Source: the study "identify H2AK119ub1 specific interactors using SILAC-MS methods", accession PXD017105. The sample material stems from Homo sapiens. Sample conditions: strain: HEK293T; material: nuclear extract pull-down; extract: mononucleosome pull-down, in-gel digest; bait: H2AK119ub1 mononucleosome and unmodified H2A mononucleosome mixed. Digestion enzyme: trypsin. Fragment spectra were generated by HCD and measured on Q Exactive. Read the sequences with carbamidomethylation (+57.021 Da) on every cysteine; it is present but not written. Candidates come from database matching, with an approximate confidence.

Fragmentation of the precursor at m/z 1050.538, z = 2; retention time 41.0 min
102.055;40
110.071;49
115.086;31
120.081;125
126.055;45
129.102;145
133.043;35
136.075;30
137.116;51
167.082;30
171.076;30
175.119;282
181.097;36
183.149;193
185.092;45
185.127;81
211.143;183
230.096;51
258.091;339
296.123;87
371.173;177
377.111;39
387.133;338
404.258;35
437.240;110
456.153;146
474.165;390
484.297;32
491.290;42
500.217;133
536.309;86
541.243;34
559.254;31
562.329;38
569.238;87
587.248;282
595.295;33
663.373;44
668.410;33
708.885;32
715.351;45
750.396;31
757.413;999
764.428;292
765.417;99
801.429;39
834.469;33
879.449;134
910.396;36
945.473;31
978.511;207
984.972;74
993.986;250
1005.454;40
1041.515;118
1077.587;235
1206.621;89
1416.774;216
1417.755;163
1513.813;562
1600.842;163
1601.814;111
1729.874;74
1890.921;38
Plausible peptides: {"IPCESPPLEVVDTTASTKR": "99%"}
Modified residues: only the fixed ones | Formula: C89H150N24O32S | Bonds covered: 16 of 18 | Protein match: Proliferation marker protein Ki-67 (MKI67, P46013) | Neutral mass: 2099.061 Da | Stretches of unproven order: P7-L8, T17-K18
Fragment matches: imm(E) (102.06) | imm(C(cam)) (133.04) | SP-H2O internal (167.08) | y(1) (175.12) | a(2) (183.15) | SP internal (185.09) | b(2) (211.14) | PC-CO internal (230.10) | PC internal (258.09) | b(3) (371.17) | CES internal (377.11) | PCE internal (387.13) | y(3) (404.26) | PPLE internal (437.24) | PCES internal (474.17) | y(4) (491.29) | b(4) (500.22) | PPLEV internal (536.31) | a(5) (559.25) | y(5) (562.33) | b(5)-H2O (569.24) | b(5) (587.25) | y(11)-NH3++ (595.30) | y(6) (663.37) | y(13)++ (708.89) | y(14)++ (757.41) | y(7) (764.43) | y(8) (879.45) | y(17)++ (945.47) | y(9) (978.51) | y(18)-H2O++ (984.97) | y(18)++ (993.99) | b(9)-H2O (1005.45) | precursor-H2O++ (1041.52) | y(10) (1077.59) | y(11) (1206.62) | y(13) (1416.77) | y(14) (1513.81) | y(15) (1600.84) | y(16) (1729.87)